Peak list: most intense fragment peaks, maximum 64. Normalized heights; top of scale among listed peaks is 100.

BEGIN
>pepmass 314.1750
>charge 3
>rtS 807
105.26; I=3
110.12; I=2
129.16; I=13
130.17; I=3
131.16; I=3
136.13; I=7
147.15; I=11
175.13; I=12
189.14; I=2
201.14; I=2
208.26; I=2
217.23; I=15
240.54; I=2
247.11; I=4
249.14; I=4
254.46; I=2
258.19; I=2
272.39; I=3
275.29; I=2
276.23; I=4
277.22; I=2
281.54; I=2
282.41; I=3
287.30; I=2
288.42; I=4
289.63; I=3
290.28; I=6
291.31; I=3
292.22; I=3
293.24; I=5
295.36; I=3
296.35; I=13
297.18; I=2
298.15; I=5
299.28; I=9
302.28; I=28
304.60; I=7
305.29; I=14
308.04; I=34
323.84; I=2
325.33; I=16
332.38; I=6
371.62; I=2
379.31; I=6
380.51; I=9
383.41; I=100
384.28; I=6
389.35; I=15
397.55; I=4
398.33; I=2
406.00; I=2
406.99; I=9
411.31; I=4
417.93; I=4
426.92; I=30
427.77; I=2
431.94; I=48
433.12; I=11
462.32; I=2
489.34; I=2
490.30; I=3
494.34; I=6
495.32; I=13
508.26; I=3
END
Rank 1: YKSETGKK
Match confidence: firm
Modifications: none
Calculated monoisotopic mass: 939.5025 Da
Precursor mass error: +0.7 ppm
Cleavages seen: 5 of 7
Protein's organism: Clostridioides difficile
Stretches of unproven order: Y1-K2, G6-K7
Peak assignments: 147.15 -> y1, 332.38 -> y3, 292.22 -> b2, 379.31 -> b3, 508.26 -> b4, 305.29 -> b5^2+, 129.16 -> y1-H2O, 380.51 -> y7-H2O^2+, 296.35 -> b5-H2O^2+, 217.23 -> y4^2+ or y6^3+

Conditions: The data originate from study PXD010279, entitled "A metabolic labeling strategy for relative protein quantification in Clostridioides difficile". The biological material was derived from Clostridioides difficile 630. The sample: strain: 630Δerm; material: cells; extract: cytosolic protein fraction; medium: brain heart infusion (BHI) complex medium; time: late exponential phase; internal standard: 15N-labelled cells grown on 15N-CDCM. Digestion was done with trypsin. MS instrument: LTQ Orbitrap Velos | fragmentation: CID. Fragments were measured at unit resolution, so match them within 0.5 m/z.